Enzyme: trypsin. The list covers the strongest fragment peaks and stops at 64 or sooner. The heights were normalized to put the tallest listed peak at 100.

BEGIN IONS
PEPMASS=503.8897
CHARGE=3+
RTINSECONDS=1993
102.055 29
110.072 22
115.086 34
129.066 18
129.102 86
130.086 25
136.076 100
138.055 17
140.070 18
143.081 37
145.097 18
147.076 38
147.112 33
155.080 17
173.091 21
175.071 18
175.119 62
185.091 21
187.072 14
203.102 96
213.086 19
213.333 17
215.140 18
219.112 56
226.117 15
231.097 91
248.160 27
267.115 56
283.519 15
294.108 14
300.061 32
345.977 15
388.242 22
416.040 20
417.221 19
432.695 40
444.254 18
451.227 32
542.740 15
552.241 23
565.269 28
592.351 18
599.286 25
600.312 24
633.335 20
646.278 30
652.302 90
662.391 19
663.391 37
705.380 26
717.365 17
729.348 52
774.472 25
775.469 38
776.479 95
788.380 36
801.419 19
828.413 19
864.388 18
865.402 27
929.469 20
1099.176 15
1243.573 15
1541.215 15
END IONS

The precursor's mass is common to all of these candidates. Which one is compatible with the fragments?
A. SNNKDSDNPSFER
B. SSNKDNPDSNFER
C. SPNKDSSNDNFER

Final answer: B, SSNKDNPDSNFER. Series b and y, matched ions: 6 for A, 9 for B and 5 for C.

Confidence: 99%
What each peak is:
y1 175.119
y3 451.227
y3++ 226.117
y4 565.269
y5 652.302
y7 864.388
y7++ 432.695
b2 175.071
b6 646.278
a2 147.076
Imm-E 102.055